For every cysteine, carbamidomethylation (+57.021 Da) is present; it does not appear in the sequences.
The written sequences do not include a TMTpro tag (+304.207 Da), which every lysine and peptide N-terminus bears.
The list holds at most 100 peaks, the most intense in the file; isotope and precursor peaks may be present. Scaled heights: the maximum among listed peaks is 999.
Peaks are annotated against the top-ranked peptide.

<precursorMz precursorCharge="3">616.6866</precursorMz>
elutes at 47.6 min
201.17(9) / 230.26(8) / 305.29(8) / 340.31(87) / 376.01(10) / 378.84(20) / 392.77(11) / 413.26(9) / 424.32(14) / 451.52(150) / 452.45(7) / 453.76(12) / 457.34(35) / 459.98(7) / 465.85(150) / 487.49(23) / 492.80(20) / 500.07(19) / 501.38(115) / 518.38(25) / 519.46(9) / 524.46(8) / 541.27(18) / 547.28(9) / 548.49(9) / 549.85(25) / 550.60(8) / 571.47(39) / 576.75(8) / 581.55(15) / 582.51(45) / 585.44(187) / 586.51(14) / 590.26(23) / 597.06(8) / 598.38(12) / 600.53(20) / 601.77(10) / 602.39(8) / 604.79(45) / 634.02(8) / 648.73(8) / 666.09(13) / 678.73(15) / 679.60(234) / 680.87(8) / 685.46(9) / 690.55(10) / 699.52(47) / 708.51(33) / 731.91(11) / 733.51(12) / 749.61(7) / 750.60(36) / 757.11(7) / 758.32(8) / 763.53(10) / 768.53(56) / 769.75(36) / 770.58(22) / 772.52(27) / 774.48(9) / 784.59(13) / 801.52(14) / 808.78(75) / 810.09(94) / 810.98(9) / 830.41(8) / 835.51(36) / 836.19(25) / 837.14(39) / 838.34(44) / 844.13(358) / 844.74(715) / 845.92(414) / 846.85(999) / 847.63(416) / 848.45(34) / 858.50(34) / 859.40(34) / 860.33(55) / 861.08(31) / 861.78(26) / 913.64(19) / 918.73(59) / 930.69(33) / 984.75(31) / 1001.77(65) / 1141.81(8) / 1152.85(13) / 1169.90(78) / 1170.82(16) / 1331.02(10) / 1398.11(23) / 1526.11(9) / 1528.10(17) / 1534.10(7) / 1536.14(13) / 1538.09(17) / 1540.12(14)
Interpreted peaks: 340.31 is y3 2+, 451.52 is y1, 452.45 is y1 M+1, 465.85 is b5 2+, 501.38 is b6 2+ or b2-NH3, 518.38 is b2, 519.46 is b2 M+1, 549.85 is b7 2+, 582.51 is y2, 585.44 is b8 2+, 679.60 is y3, 699.52 is b10 2+, 750.60 is y4, 918.73 is y6, 930.69 is b5, 984.75 is b6-NH3, 1001.77 is b6, 1169.90 is b8, 1170.82 is b8 M+1
Shortlist:
  GRPWEAPAPMK, probability 99%
PTMs: only the fixed ones; Molecular formula: C72[13C]14H136N18[15N]4O20S; Theoretical neutral mass: 1847.0373 Da; Intensity explained: 24%; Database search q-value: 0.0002; Measured neutral mass: 1847.038 Da

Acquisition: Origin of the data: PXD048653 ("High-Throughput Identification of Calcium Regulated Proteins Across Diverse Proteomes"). This one is from Homo sapiens. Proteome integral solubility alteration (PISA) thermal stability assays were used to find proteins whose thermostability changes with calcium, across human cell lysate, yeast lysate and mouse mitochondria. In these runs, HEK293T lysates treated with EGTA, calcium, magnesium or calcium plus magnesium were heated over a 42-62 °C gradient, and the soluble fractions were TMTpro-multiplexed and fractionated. Recorded for this sample: strain: HEK293T; material: cell lysate, soluble fraction after heating; treatment: thermal gradient 42-62 °C (PISA). Protease used: trypsin. MS instrument: Orbitrap Eclipse | fragmentation: CID. MS2 resolution: low (0.5 m/z tolerance).